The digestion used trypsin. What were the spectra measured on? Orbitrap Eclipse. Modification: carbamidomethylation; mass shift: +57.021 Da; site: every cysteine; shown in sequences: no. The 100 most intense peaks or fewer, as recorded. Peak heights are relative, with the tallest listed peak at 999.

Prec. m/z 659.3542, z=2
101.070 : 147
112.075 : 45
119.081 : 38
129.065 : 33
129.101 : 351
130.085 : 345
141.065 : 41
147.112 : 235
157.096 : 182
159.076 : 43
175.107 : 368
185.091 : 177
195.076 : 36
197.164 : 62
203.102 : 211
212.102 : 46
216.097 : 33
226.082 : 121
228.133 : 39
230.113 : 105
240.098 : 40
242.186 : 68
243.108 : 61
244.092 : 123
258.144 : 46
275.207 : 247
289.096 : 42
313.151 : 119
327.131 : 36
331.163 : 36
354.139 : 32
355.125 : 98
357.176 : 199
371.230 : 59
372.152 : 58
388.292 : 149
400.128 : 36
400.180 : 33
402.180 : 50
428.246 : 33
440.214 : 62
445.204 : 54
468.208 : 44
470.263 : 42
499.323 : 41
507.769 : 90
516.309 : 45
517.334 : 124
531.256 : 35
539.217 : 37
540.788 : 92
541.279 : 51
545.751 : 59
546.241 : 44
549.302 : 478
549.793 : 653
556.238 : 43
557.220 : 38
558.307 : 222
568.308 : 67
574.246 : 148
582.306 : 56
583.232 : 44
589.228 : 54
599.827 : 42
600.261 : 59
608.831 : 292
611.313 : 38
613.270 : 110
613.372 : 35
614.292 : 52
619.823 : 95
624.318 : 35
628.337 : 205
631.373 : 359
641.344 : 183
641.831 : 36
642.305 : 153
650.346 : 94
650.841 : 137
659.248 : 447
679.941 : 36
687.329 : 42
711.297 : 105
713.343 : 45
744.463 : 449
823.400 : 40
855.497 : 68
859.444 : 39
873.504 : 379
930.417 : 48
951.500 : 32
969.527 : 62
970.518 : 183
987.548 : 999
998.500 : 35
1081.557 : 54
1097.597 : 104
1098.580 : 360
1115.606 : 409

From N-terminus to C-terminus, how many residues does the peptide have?
The peptide is 11 residues long.

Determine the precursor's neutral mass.
M = (m/z − 1.00728) × 2 = 1316.694 Da.

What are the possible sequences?
TTQNEINELKK, probability 99%

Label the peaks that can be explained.
- 987.548: y_8
- 549.793: y_9-NH3²⁺
- 549.302: y_9-H2O²⁺
- 744.463: y_6
- 1115.606: y_9
- 873.504: y_7
- 175.107: a_2
- 1098.580: y_9-NH3
- 631.373: y_5
- 129.101: y_1-H2O
- 130.085: y_1-NH3
- 608.831: y_10²⁺
- 275.207: y_2
- 147.112: y_1
- 558.307: y_9²⁺
- 203.102: b_2
- 357.176: int(NEI)
- 970.518: y_8-NH3
- 185.091: b_2-H2O
- 388.292: y_3
- 574.246: b_5
- 101.070: imm. Q
- 650.841: prec-NH3²⁺
- 517.334: y_4
- 244.092: int(NE)
- 226.082: int(NE-H2O)
- 313.151: b_3-H2O
- 230.113: int(TQ)
- 1097.597: y_9-H2O
- 650.346: prec-H2O²⁺
- 855.497: y_7-H2O
- 242.186: int(LK)
- 969.527: y_8-H2O
- 243.108: int(QN)
- 371.230: int(ELK)
- 372.152: int(QNE)
- 445.204: b_4
- 930.417: b_8
- 212.102: int(TQ-H2O)
- 556.238: b_5-H2O
- 599.827: y_10-H2O²⁺
- 470.263: int(INEL)
- 687.329: b_6
- 499.323: y_4-H2O
- 228.133: int(IN)
- 557.220: b_5-NH3
- 331.163: b_3
- 613.372: y_5-H2O
- 216.097: int(NE-CO)
- 428.246: y_7-H2O²⁺
- 354.139: int(QNE-H2O)

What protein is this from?
Uncharacterized protein (KIW84_030090, A0A9D5AYX4, Pisum sativum), residues 151 to 161.

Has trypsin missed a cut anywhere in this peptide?
1 (after K10).

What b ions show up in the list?
b2, b3, b4, b5, b6 and b8.

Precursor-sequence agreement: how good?
The calculated m/z equals 659.3541; accordingly, the error equals +0.2 ppm.